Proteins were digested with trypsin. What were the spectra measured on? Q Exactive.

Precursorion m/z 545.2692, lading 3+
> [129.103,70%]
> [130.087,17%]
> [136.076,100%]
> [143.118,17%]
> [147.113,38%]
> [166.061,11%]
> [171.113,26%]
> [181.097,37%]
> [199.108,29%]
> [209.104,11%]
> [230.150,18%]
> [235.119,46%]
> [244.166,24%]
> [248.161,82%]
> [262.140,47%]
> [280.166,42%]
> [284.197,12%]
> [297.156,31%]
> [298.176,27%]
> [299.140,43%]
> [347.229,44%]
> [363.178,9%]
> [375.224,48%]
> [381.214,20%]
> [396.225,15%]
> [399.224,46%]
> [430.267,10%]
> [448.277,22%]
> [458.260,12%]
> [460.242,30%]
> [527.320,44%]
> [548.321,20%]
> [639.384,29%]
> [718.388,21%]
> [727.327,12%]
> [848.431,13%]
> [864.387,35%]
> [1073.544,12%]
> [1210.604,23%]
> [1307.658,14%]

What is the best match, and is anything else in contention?
YYPHQLDEKPDTK
Confidence: very strong, 99%

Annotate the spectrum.
147.113 = y1 | 248.161 = y2 | 460.242 = y4 | 1073.544 = y9 | 1210.604 = y10 | 1307.658 = y11 | 129.103 = y1-H2O | 130.087 = y1-NH3 | 230.150 = y2-H2O | 299.140 = a2 | 363.178 = int PHQ | 136.076 = Y immonium

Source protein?
VWFA domain-containing protein (TPHV1_30237, A0A0B7GXM1, Treponema phagedenis), residues 599 to 611 (other genes whose proteins hold it: 1).

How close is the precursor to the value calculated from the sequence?
We calculate m/z 545.2667, so the error is +4.5 ppm.